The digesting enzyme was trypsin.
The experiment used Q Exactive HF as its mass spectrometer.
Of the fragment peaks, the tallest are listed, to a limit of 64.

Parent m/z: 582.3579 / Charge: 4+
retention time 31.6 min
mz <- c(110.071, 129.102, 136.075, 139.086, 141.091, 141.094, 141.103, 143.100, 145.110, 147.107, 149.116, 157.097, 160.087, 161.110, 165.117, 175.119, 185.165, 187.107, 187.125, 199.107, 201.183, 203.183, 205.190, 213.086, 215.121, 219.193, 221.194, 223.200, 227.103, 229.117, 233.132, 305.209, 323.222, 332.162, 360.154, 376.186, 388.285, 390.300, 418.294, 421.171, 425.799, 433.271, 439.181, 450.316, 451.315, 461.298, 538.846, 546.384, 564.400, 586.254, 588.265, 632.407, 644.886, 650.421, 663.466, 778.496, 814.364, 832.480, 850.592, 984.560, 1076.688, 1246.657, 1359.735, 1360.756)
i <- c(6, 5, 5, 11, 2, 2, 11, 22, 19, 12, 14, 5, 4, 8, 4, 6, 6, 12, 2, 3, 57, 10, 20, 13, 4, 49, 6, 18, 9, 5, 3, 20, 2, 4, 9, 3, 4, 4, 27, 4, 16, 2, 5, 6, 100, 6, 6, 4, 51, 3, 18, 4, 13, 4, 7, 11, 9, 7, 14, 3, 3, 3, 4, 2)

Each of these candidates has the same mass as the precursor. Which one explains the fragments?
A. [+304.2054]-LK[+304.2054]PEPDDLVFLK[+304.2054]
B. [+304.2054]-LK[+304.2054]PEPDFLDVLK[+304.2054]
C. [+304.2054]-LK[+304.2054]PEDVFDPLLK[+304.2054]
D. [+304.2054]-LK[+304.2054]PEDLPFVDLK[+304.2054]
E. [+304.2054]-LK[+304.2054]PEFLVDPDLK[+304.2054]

B = [+304.2054]-LK[+304.2054]PEPDFLDVLK[+304.2054].

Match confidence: 99%
Fragment matches: 305.209 = intact tag, 360.154 = PDF internal, 376.186 = DFL internal, 390.300 = a1, 418.294 = b1, 425.799 = b2++, 439.181 = PEPD internal, 451.315 = y1, 538.846 = b4++, 564.400 = y2, 588.265 = PDFLD internal, 644.886 = b6++, 663.466 = y3, 778.496 = y4, 832.480 = b9++, 850.592 = b2, 1076.688 = b4